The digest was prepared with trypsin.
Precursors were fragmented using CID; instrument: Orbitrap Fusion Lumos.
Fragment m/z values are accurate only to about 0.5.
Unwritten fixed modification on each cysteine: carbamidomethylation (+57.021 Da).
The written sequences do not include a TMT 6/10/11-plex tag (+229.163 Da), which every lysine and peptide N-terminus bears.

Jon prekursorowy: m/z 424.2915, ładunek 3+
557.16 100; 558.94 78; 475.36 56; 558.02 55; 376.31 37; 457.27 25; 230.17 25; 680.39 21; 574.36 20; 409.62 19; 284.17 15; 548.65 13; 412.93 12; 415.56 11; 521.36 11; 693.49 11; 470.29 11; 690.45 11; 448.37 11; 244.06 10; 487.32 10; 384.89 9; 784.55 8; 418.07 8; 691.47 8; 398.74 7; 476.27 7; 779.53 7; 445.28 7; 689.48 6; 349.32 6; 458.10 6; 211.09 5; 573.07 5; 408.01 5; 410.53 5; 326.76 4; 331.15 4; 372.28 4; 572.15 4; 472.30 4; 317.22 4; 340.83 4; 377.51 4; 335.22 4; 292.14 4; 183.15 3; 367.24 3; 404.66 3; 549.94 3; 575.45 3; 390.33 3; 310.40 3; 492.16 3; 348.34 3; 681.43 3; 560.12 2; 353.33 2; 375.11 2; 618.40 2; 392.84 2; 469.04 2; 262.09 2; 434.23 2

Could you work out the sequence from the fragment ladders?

Precursor at m/z 424.2915 and 3+, hence neutral mass 1269.853 Da.

Reading the y ions from the C-terminus, with water plus a proton (19.018) as the start:
y1 376.31: +357.29 = K(+229.16)
y2 475.36: +99.05 = V
y3 574.36: +99.00 = V
y5 784.55: +210.19 = a gap (could be L/I + P, in either order)
The gap from the last y ion to the whole peptide (MH+) is 486.31, which corresponds to a gap (could be A + W, or C(+57.02) + P, or E + Q, or R + T, after taking off the terminal +229.16, in either order)

With a proton (1.007) as the starting point, the b ladder from the N-terminus reads:
b1 331.15: +330.14 = T with the terminal +229.16
b2 487.32: +156.17 = R

These steps get as far as TR(210.19 Da)VVK, leaving the gaps open.

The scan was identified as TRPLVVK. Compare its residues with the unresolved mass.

PL weighs 210.137, for the gap of 210.19.
Calculated mass 1269.854 Da; observed 1269.853 Da.

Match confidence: 99%
Fragment matches:
* 475.36 = y2
* 376.31 = y1
* 457.27 = y2-H2O
* 680.39 = b4-NH3
* 574.36 = y3
* 470.29 = b2-NH3
* 448.37 = b6^2+
* 244.06 = b2^2+
* 487.32 = b2
* 784.55 = y5
* 398.74 = b5^2+
* 476.27 = y2 M+1
* 349.32 = b4^2+
* 458.10 = y2-H2O M+1
* 331.15 = b1
* 377.51 = y1 M+1
* 575.45 = y3 M+1
* 681.43 = b4-NH3 M+1
* 392.84 = y5^2+